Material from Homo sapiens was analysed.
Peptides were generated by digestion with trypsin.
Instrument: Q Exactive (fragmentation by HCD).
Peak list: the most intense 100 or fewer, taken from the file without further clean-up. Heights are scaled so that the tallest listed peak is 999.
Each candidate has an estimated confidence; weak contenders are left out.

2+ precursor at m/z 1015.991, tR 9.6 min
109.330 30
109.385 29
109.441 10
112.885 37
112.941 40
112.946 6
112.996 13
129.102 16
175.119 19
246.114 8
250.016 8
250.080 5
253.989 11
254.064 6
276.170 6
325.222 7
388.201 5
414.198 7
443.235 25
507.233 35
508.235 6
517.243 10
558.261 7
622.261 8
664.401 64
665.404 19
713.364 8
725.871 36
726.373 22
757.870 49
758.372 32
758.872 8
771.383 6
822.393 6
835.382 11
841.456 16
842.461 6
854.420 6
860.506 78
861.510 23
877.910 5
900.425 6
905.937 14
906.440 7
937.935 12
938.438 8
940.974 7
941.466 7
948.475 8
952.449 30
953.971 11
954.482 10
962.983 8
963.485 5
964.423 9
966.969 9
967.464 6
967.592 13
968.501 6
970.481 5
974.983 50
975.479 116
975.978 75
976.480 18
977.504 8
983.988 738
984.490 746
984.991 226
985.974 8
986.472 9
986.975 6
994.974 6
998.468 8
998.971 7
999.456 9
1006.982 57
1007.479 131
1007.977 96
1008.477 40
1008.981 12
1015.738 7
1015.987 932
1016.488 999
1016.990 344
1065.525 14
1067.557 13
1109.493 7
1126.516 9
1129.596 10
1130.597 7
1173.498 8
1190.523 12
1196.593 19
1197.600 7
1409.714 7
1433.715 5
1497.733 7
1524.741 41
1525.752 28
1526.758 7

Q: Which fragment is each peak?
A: 175.119 y1, 507.233 y4, 622.261 y5, 835.382 y7, 964.423 y8, 1190.523 y10, 757.870 y13²⁺, 822.393 y14²⁺, 388.201 b3, 517.243 b4, 713.364 b6, 841.456 b7, 1067.557 b9, 1196.593 b10, 1409.714 b12, 1524.741 b13, 443.235 y4-CH4SO, 558.261 y5-CH4SO, 771.383 y7-CH4SO, 900.425 y8-CH4SO, 1126.516 y10-CH4SO, 1173.498 y10-NH3, 725.871 y13-CH4SO²⁺, 877.910 y15-NH3²⁺, 983.988 parent-CH4SO²⁺, 1006.982 parent-H2O²⁺, 1007.479 parent-NH3²⁺, 1015.987 parent²⁺, 325.222 PVK internal, 508.235 y4 M+1, 726.373 y13-CH4SO²⁺ M+1, 758.372 y13²⁺ M+1, 758.872 y13²⁺ M+2, 842.461 b7 M+1, 984.490 parent-CH4SO²⁺ M+1, 984.991 parent-CH4SO²⁺ M+2, 1007.977 parent-NH3²⁺ M+1, 1008.477 parent-NH3²⁺ M+2, 1008.981 parent-NH3²⁺ M+3, 1016.488 parent²⁺ M+1, 1016.990 parent²⁺ M+2, 1197.600 b10 M+1, 1525.752 b13 M+1, 1526.758 b13 M+2

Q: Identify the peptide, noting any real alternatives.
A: {"MKQEPVKPEEGRDM[Oxidation]ANR": "secure"}

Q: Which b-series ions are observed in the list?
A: b3, b4, b6, b7, b9, b10, b12 and b13.

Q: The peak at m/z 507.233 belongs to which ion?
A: That peak, m/z 507.233, is y4: the last 4 residues (MANR), charge 1+.

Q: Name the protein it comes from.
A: Transforming protein RhoA (RHOA, P61586), residues 134 to 150.

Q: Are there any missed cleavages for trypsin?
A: It contains 2, located after K2 and R12.